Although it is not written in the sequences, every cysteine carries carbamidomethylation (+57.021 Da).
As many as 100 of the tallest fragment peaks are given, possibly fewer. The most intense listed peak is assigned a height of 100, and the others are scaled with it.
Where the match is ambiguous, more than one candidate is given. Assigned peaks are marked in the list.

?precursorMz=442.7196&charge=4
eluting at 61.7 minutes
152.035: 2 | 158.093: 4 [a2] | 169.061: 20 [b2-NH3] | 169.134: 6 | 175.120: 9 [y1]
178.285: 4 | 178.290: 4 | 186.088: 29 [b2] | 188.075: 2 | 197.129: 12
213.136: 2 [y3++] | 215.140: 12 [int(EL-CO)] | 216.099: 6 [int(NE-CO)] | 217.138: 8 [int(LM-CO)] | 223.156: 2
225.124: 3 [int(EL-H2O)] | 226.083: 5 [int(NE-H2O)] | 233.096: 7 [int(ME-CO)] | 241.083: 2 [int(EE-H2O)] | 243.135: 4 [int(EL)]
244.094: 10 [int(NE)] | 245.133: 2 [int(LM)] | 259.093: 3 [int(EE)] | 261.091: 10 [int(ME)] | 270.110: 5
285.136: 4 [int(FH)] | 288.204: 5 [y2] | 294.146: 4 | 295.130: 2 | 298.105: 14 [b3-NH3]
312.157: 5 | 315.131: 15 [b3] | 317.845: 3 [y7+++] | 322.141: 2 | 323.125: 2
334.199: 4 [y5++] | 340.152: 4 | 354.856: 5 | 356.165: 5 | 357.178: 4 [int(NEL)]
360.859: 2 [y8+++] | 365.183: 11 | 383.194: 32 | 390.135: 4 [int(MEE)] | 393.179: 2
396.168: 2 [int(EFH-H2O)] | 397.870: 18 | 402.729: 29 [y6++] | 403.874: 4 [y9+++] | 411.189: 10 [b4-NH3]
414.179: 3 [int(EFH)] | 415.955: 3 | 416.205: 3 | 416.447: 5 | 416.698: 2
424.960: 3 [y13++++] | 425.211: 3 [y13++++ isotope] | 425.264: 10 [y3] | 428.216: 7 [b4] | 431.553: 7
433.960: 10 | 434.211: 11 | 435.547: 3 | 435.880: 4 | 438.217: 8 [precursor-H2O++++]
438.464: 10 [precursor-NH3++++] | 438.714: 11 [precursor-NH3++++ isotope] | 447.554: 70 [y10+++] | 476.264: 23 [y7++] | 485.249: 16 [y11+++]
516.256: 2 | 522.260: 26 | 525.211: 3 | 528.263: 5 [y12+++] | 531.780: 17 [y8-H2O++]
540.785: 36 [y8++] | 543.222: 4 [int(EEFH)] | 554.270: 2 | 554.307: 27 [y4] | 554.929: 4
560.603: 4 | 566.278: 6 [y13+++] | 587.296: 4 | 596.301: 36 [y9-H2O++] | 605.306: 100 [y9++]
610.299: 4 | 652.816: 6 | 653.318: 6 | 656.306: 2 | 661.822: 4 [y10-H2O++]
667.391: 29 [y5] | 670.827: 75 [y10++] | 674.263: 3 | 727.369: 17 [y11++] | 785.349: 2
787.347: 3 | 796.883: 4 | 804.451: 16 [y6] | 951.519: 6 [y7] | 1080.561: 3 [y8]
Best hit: ANELMEEFHIEHLR
Reliability: 0.99
Mods: none
Formula: C77H118N22O24S
Theoretical neutral mass: 1766.8410 Da
Bonds covered: 13 of 13
From protein: Lipopolysaccharide export system ATP-binding protein LptB (lptB, P0A9V3)
Protein positions: 118-131
Neutral mass: 1766.849 Da
Residues whose order the peaks leave open: none

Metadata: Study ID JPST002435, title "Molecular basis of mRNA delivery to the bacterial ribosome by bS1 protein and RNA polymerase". The sample was sourced from Escherichia coli. Sample details: fraction: peptide SEC fraction 10. Proteolytic enzyme: trypsin. Acquired on Orbitrap Fusion Lumos with HCD.